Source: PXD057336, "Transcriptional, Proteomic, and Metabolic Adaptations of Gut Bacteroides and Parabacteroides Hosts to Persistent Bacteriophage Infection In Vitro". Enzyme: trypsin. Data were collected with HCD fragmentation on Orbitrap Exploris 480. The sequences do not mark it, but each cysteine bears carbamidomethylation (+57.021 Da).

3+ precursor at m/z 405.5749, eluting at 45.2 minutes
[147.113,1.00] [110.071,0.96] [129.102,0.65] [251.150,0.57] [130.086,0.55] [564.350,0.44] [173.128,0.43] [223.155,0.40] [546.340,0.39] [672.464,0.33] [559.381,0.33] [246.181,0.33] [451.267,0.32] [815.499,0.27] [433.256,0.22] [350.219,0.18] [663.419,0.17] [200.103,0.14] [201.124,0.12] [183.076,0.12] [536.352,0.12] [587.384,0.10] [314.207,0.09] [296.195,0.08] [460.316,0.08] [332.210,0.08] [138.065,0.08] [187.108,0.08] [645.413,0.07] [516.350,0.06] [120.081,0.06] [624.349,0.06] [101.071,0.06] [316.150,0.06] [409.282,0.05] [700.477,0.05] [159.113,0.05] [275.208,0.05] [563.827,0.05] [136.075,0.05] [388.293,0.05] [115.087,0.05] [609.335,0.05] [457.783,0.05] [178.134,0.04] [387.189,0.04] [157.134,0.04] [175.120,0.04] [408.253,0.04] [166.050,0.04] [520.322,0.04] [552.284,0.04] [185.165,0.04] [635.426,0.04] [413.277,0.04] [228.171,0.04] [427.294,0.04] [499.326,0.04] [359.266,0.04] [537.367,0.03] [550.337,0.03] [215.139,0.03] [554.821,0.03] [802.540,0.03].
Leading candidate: AQTVDLAQIKK
Match probability: 0.99
Not ruled out: none close
Calculated mass: 1213.7030 Da | Precursor error: -0.1 ppm | Matched intensity: 32% | From protein: Multifunctional fusion protein (secF, A0A3E4L2A3) | Residues: 295-305 | Organism: Bacteroides intestinalis
Fragment matches:
  147.113 y1
  275.208 y2
  388.293 y3
  516.350 y4
  587.384 y5
  700.477 y6
  815.499 y7
  408.253 y7(2+)
  457.783 y8(2+)
  200.103 b2
  129.102 y1-H2O
  130.086 y1-NH3
  499.326 y4-NH3
  563.827 y10-NH3(2+)
  183.076 b2-NH3
  316.150 int. TVD
  101.071 immonium Q
Likely also present: HLVTIVK (2+, m/z 405.27): y2 246.181, b2 251.150, b3 350.219, y3 359.266, b4 451.267, y4 460.316, y5 559.381, b5 564.350, b6 663.419, y6 672.464